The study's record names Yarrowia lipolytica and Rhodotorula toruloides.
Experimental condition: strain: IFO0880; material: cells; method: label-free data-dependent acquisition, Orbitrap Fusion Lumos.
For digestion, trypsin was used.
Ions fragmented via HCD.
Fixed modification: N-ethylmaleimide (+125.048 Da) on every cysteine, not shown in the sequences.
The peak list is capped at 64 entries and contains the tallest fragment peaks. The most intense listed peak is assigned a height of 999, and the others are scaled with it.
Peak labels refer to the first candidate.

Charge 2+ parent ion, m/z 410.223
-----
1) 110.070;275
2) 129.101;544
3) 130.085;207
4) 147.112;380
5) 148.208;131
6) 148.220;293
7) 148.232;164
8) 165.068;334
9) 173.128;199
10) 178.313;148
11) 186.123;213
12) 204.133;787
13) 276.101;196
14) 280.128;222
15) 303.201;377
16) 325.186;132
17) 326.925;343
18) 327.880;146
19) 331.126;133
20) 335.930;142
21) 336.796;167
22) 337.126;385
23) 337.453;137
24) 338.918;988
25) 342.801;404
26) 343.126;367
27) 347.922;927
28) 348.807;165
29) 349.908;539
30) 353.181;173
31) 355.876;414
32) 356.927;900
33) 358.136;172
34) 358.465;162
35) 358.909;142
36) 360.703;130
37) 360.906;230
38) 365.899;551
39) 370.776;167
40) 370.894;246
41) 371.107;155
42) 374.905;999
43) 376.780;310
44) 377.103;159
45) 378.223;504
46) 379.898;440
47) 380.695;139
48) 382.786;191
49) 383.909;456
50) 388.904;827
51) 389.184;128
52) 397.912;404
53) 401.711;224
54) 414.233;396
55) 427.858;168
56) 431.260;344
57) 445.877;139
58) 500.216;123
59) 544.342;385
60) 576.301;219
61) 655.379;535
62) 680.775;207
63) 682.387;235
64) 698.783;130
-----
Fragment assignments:
129.101: y1-H2O
130.085: y1-NH3
147.112: y1
186.123: y2-H2O
204.133: y2
276.101: b2
303.201: y3
325.186: b3-CH4SO
378.223: precursor-CH4SO^2
389.184: b3
401.711: precursor-NH3^2
414.233: y4-NH3
431.260: y4
500.216: b4-NH3
544.342: y5
655.379: y6-NH3
Possible peptides:
  M[+15.9949]QLQVGK (very high, 99%)
Chemical formula: C34H62N10O11S; Calculated mass: 818.4320 Da; Neutral mass: 818.431 Da; Stretches of unproven order: M1-Q2